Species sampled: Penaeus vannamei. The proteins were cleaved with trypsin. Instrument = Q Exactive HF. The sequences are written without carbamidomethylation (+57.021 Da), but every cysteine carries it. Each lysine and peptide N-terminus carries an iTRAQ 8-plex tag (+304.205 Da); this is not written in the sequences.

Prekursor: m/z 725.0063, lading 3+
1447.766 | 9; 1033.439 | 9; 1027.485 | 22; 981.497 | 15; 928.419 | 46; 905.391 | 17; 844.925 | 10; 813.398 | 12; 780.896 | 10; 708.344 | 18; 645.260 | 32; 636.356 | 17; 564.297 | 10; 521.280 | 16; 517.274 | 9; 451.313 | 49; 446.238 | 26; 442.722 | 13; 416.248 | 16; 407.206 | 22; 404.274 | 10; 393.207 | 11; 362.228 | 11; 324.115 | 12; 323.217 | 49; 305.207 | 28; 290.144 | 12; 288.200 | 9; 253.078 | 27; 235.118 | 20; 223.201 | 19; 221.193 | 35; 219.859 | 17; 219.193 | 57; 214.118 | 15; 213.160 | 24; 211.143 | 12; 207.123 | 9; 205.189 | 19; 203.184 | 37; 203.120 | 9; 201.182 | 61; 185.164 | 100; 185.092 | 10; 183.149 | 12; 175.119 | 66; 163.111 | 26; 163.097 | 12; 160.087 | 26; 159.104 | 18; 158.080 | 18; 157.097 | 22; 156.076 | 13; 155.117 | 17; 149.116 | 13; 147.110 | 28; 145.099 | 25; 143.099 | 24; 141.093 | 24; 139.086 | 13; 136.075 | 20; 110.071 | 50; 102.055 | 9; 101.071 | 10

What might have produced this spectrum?
* SEYEDVLQCNNAPSSR	confident

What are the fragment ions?
175.119 is y1 | 446.238 is y4 | 517.274 is y5 | 905.391 is y8 | 1033.439 is y9 | 521.280 is b2 | 813.398 is b4 | 928.419 is b5 | 1027.485 is b6 | 101.071 is immonium Q | 102.055 is immonium E | 136.075 is immonium Y

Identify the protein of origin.
Putative aminopeptidase W07G4.4 (C7M84_016655, A0A3R7M2D5), residues 346 to 361.

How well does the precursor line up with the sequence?
The theoretical m/z is 725.0093, which gives an error of -4.1 ppm.

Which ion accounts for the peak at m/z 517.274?
For m/z 517.274, the assignment is y5: the last 5 residues (APSSR), charge 1+.